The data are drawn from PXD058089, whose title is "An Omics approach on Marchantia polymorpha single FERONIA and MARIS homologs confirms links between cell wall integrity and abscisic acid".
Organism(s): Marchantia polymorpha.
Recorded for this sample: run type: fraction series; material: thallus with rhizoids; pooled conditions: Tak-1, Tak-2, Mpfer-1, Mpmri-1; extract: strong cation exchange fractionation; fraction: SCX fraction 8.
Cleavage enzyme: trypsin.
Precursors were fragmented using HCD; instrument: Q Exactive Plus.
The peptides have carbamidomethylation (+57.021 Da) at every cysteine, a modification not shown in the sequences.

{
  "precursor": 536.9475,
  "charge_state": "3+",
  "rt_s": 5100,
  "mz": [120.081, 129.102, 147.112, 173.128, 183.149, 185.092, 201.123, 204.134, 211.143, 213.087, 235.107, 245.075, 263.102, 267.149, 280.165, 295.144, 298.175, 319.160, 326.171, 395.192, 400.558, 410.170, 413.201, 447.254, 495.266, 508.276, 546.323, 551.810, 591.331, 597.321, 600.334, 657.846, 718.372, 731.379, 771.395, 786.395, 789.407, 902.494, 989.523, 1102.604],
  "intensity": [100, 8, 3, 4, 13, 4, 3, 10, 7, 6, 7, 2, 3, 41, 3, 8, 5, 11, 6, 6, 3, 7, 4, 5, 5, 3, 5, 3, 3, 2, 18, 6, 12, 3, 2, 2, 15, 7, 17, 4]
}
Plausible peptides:
#1 FFDPLSLAGDVKN[Deamidated]GK (99%)
Elemental formula: C74H113N17O23; Error: +0.7 ppm; Protein: Chlorophyll a-b binding protein, chloroplastic (AXG93_3457s1140, A0A176VZD6); Species: Marchantia polymorpha; Order not shown by the fragments: G9-D10
Peaks accounted for: 120.08 -> imm(F), 129.10 -> y1-H2O, 147.11 -> y1, 173.13 -> internal LS-CO, 183.15 -> internal PL-CO, 185.09 -> internal DP-CO, 201.12 -> internal LS, 204.13 -> y2, 211.14 -> internal PL, 213.09 -> internal DP, 235.11 -> internal FD-CO, 263.10 -> internal FD, 267.15 -> a2, 280.17 -> internal PLS-H2O, 295.14 -> b2, 298.18 -> internal PLS, 319.16 -> y3, 326.17 -> internal DPL, 400.56 -> y12+++, 410.17 -> b3, 413.20 -> internal DPLS, 447.25 -> y4, 495.27 -> y10++, 546.32 -> y5, 551.81 -> y11++, 591.33 -> y12-H2O++, 600.33 -> y12++, 657.85 -> y13++, 718.37 -> y7, 731.38 -> y14++, 771.40 -> y8-H2O, 789.41 -> y8, 902.49 -> y9, 989.52 -> y10, 1102.60 -> y11